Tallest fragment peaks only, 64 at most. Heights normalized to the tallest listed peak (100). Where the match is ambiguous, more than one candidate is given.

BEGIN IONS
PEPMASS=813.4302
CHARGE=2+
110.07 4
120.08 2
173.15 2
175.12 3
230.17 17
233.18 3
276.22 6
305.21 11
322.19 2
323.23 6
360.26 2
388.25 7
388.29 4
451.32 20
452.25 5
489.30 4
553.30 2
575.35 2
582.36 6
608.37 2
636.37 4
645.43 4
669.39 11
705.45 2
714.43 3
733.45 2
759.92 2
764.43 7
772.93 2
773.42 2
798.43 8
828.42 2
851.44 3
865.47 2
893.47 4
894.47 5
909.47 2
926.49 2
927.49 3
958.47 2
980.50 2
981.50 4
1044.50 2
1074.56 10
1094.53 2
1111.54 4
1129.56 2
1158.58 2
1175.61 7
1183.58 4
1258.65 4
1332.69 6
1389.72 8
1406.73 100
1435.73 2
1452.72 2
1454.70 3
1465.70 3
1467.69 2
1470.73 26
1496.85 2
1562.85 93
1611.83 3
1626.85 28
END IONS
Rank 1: (tmtpro)-M(ox)TFQESMK(tmtpro)
Conf.: 0.90
Runners-up: none
Calculated mass: 1624.8450 Da | Backbone bonds with an ion: 7 of 7 | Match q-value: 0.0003 | Measured neutral mass: 1624.846 Da
Ion assignments: y_1+ 451.32; y_3+ 669.39; intact tag 305.21; y_4+ 798.43; b_4-CH4SO+ 764.43; y_2+ 582.36; b_1+ 452.25; b_7-CH4SO+ 1111.54; b_2-CH4SO+ 489.30; b_3-CH4SO+ 636.37; b_5-CH4SO+ 893.47; F immonium 120.08; b_4+ 828.42; b_6+ 1044.50; b_2+ 553.30; b_6-CH4SO+ 980.50; y_5+ 926.49; y_5-NH3+ 909.47

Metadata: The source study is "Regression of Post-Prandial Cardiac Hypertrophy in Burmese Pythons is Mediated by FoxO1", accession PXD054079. The biological material was derived from Python bivittatus. Conditions of this sample: material: heart ventricle tissue; mixed: pooled feeding timepoints (TMT multiplex). Proteins were cut into peptides with trypsin. Recorded on Q Exactive HF-X. Peaks come from MaxQuant's processed lists, in which most multiply charged fragments are given as 1+.